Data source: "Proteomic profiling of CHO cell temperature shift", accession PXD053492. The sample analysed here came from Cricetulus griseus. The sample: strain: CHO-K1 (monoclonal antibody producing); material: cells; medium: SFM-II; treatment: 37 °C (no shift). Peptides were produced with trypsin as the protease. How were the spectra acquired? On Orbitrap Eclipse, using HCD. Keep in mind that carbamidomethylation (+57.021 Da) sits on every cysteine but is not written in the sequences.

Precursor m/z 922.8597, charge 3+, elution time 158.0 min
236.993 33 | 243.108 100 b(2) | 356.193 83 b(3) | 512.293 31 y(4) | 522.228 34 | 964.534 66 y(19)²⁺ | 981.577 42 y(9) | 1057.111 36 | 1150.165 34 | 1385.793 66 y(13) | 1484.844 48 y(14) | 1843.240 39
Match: NQILSVLAGLAAMVGYALLSGIVSIHR (confidence 0.90)
Theoretical neutral mass: 2765.5626 Da | Error: -1.9 ppm | Bond coverage: 7 of 26 | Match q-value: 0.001 | Precursor neutral mass: 2765.557 Da